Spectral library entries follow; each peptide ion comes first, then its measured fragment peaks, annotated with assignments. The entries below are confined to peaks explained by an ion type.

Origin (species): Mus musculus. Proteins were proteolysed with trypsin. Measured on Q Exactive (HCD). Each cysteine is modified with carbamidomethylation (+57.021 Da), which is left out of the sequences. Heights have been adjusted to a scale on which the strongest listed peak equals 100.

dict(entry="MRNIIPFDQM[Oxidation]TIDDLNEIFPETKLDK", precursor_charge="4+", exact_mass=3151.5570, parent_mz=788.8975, mass_to_charge=[217.134, 244.094, 245.130, 360.157, 363.210, 402.192, 415.734, 487.283, 488.215, 489.271, 515.278, 600.368, 604.372, 628.361, 635.249, 830.464, 838.924, 842.407, 844.487, 872.489, 895.464, 945.989, 977.532, 987.508, 1019.510, 1075.027, 1090.623, 1115.571, 1219.659, 1333.697, 1676.833], rel=[7, 8, 5, 13, 4, 4, 9, 6, 8, 6, 23, 20, 6, 100, 6, 49, 12, 7, 5, 12, 6, 12, 34, 21, 6, 5, 10, 6, 4, 4, 4], label=["int PF-CO", "int DQ", "int PF", "int PFD", "b6 2+", "b3", "y7 2+", "a4", "int PFDQ", "y8 2+", "b4", "a5", "y5", "b5", "int PFDQM[Oxidation]", "y7", "y14 2+", "y21 3+", "a7", "b7", "y15 2+", "y16 2+", "y8", "b8", "y17 2+", "y18-NH3 2+", "y9", "b9", "y10", "y11", "y14"])
ID confidence: 99%